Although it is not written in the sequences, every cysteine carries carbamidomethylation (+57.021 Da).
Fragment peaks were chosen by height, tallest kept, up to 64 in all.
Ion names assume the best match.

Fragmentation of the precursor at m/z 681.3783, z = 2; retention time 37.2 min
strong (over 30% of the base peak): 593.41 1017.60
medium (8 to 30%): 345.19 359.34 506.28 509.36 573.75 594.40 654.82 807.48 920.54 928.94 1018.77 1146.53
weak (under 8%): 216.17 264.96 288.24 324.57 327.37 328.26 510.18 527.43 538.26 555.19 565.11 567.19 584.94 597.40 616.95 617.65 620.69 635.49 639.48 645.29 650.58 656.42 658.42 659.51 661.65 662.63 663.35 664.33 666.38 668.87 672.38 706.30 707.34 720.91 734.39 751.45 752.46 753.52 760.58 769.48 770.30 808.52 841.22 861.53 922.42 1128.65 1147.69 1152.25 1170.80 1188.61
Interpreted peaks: 288.24 (y2), 359.34 (y3), 506.28 (y4), 593.41 (y5), 706.30 (y6), 807.48 (y7), 920.54 (y8), 1017.60 (y9), 509.36 (y9++), 1146.53 (y10), 573.75 (y10++), 216.17 (b2), 345.19 (b3), 555.19 (b5), 656.42 (b6), 769.48 (b7), 1128.65 (y10-H2O), 538.26 (b5-NH3), 751.45 (b7-H2O), 594.40 (y5 isotope), 707.34 (y6 isotope), 770.30 (b7 isotope), 808.52 (y7 isotope), 1018.77 (y9 isotope), 1147.69 (y10 isotope)
Likeliest peptide: TNEPITLSFALR (99%)
Modified residues: none
Monoisotopic mass: 1360.7351 Da
Precursor mass error: +5.1 ppm
Share of listed intensity explained: 68%
Bonds covered: 9 of 11
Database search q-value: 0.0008
Species: Trypanosoma brucei
Measured neutral mass: 1360.742 Da

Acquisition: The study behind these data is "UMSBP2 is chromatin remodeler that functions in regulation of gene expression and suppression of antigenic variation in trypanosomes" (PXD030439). Sample: Trypanosoma brucei. Conditions of this sample: material: cell lysate; treatment: affinity pull-down with TbUMSBP2 bait; extract: high-salt eluate, SDS-PAGE gel band, tryptic digest. Protease for the digest: trypsin. Fragmentation by CID; spectra measured on LTQ Orbitrap. The fragment scans are low resolution (about ±0.5 m/z).